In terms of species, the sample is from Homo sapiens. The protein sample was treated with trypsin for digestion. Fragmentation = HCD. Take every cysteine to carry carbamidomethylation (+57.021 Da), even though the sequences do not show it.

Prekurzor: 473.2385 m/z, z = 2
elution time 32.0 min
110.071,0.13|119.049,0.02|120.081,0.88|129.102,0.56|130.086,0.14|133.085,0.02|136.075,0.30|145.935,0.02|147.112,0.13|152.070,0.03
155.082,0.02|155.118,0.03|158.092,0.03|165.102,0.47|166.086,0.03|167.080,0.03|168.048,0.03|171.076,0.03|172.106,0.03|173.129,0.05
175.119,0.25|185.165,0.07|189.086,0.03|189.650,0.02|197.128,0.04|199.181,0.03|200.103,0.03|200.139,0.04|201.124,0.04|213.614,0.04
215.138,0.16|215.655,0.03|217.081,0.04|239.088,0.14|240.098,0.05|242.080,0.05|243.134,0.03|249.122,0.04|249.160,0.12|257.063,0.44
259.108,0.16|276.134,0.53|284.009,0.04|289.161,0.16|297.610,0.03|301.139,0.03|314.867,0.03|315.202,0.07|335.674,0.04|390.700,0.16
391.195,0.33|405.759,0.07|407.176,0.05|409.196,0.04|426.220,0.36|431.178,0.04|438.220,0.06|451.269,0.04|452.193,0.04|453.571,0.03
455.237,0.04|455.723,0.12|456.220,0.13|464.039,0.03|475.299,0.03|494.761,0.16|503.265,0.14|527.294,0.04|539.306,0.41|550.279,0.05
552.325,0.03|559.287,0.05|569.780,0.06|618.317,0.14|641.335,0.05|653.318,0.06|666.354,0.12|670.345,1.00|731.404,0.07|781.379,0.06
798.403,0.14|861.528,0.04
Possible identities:
1. FQMLHNR	0.99
Theoretical neutral mass: 944.4651 Da | Share of listed intensity explained: 47% | Bonds covered: 6 of 6 | Protein's organism: Homo sapiens
Labelled peaks: imm(H) at 110.071, imm(F) at 120.081, y1-NH3 at 158.092, y1 at 175.119, b2-NH3 at 259.108, b2 at 276.134, y2 at 289.161, y5^2 at 335.674, y6-NH3^2 at 391.195, b3 at 407.176, y3-NH3 at 409.196, y3 at 426.220, y4 at 539.306, y5-NH3 at 653.318, y5 at 670.345, y6-NH3 at 781.379, y6 at 798.403